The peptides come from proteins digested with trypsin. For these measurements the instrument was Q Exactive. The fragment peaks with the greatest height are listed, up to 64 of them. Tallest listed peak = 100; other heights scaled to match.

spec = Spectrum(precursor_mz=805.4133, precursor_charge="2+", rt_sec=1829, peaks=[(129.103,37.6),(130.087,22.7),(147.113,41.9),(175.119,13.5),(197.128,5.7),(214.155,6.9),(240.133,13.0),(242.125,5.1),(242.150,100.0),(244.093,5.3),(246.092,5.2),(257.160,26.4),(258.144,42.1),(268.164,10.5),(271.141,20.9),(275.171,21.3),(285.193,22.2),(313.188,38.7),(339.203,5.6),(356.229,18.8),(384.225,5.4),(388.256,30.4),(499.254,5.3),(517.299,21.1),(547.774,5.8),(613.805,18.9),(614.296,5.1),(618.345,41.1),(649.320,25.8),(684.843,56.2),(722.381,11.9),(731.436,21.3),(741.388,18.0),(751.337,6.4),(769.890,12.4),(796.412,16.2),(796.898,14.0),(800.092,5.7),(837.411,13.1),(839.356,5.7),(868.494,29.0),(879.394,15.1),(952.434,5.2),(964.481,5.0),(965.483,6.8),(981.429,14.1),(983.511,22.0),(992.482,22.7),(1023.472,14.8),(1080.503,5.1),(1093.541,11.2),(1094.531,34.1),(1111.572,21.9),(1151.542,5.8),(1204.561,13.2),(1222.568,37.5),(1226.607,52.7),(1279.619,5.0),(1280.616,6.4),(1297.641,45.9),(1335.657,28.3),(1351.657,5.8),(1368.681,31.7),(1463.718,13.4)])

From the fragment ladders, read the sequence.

The precursor's neutral mass is 1608.812 Da, given m/z 805.4133 and charge 2+.

y ions read from the C-terminal end; the starting point is water plus a proton (19.018):
y1 147.113: +128.095 = K
y2 275.171: +128.058 = Q
y3 388.256: +113.085 = L/I
y4 517.299: +129.043 = E
y5 618.345: +101.046 = T
y6 731.436: +113.091 = L/I
y7 868.494: +137.058 = H
y8 983.511: +115.017 = D
y9 1111.572: +128.061 = Q
y10 1226.607: +115.035 = D
y11 1297.641: +71.034 = A
y12 1368.681: +71.040 = A
Spacing between the final y ion and MH+: 241.14 = maybe L/I + Q; order not shown

From the N-terminus, the b series, with one proton (1.007) as its origin:
b? 242.150: +241.143 = maybe L/I + Q; order not shown
b? 313.188: +71.038 = A
b? 384.225: +71.037 = A
b? 499.254: +115.029 = D
b? 879.394: +380.140 = an unassigned stretch
b? 992.482: +113.088 = L/I
b? 1093.541: +101.059 = T
b? 1222.568: +129.027 = E
b? 1335.657: +113.089 = L/I
b? 1463.718: +128.061 = Q
Step from the last b ion to MH+ less water: 128.09 = K

The steps fix [gap 241.143]AADQDHLTELQK, where a mass stands for residues that they leave open. Leu and Ile weigh the same, so both are written L.

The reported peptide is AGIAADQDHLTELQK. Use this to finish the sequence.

The gap of 241.143 is AGI, calculated 241.143.
Calculated mass 1608.811 Da; observed 1608.812 Da.

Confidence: 99%
Marked peaks: y1-H2O (129.103) | y1-NH3 (130.087) | y1 (147.113) | a3 (214.155) | b3 (242.150) | DQ internal (244.093) | y2-H2O (257.160) | y2-NH3 (258.144) | y2 (275.171) | a4 (285.193) | b4 (313.188) | a5 (356.229) | b5 (384.225) | y3 (388.256) | b6 (499.254) | y4 (517.299) | y9-NH3++ (547.774) | y10++ (613.805) | y5 (618.345) | y11++ (649.320) | y12++ (684.843) | y6 (731.436) | y13++ (741.388) | y14++ (769.890) | parent-H2O++ (796.412) | parent-NH3++ (796.898) | y7 (868.494) | b9 (879.394) | a10 (964.481) | y8 (983.511) | b10 (992.482) | b11 (1093.541) | y9 (1111.572) | b12-H2O (1204.561) | b12 (1222.568) | y10 (1226.607) | y11-H2O (1279.619) | y11-NH3 (1280.616) | y11 (1297.641) | b13 (1335.657) | y12-NH3 (1351.657) | y12 (1368.681) | b14 (1463.718)